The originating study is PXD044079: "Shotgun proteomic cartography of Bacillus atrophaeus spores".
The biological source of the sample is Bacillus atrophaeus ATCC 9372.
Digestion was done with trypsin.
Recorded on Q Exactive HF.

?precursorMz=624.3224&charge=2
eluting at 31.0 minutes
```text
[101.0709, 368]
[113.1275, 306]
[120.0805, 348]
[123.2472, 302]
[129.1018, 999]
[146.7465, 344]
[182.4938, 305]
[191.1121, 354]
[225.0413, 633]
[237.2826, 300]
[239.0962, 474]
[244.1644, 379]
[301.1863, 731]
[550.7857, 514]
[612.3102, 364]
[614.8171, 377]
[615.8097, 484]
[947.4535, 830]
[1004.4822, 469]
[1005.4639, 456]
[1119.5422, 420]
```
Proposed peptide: FGQSIREEGPK
Conf.: probable
PTMs: none | Elemental formula: C54H86N16O18 | Theoretical neutral mass: 1246.6306 Da | Matched intensity: 52% | Bond coverage: 3 of 10 | Protein's organism: Bacillus atrophaeus | Order not fixed by the main ion series: G2-E8, P10-K11
Interpreted peaks: 129.1018: y1-H2O | 947.4535: b8 | 301.1863: y3 | 550.7857: y10 2+ | 615.8097: precursor-NH3 2+ | 1004.4822: b9 | 244.1644: y2 | 101.0709: Q immonium | 120.0805: F immonium